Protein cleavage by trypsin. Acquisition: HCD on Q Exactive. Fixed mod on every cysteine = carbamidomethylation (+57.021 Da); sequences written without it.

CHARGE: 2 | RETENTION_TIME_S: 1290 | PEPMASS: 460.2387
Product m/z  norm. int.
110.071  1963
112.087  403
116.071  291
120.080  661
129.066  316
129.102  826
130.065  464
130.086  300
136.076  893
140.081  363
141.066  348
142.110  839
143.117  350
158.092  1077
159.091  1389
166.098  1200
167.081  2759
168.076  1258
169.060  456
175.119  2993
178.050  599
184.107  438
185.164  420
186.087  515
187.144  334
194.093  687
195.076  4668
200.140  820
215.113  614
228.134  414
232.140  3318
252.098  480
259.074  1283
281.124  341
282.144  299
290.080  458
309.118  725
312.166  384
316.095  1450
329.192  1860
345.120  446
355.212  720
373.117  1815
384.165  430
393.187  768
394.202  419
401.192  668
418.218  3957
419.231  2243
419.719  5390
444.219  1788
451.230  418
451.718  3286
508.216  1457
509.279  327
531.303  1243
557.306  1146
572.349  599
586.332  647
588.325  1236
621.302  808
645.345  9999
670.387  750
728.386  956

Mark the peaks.
112.087 is immonium R-NH3, 158.092 is a2+, 168.076 is b2-H2O+, 169.060 is b2-NH3+, 175.119 is y1+, 186.087 is b2+, 282.144 is b3-NH3+, 329.192 is y3-CH4SO+, 393.187 is y3+, 444.219 is y4-CH4SO+, 451.230 is prec-H2O++, 451.718 is prec-NH3++, 508.216 is y4+, 557.306 is y5-CH4SO+, 621.302 is y5+, 670.387 is y6-CH4SO+

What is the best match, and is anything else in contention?
QGLLDAM[+15.9949]R (0.99)

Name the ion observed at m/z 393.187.
It is y3+ at m/z 393.187: the last 3 residues (AMR), charge 1+.

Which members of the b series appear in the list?
b2.